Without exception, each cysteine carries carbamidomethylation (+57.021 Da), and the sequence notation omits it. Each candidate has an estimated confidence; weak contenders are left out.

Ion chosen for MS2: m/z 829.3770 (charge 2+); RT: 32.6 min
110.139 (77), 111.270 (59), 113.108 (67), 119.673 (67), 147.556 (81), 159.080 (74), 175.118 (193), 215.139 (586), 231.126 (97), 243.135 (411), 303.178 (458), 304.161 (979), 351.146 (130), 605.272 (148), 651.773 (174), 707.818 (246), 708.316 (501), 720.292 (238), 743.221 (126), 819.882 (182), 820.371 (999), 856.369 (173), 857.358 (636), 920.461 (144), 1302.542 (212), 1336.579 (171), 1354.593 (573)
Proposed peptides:
1. EILSDDKHDWDQ(+0.98)R	99%
Mods: deamidation on Q12
Chemical formula: C70H104N20O27
Calculated mass: 1656.7380 Da
Precursor mass error: +0.9 ppm
Bond coverage: 7 of 12
From protein: CLIP-associating protein 2 (CLASP2, O75122)
Residues: 97-109
Neutral mass: 1656.739 Da
Peaks accounted for:
- precursor-18^2+, 820.37
- y2, 304.16
- y6, 857.36
- a2, 215.14
- b11, 1354.59
- y11^2+, 708.32
- b2, 243.14
- y5, 720.29
- y10, 1302.54
- y1, 175.12
- y10^2+, 651.77
- b11-18, 1336.58
- y4, 605.27
- b8-18, 920.46

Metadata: This one is from Homo sapiens. Cleaved with trypsin. For these spectra the fragmentation method was HCD.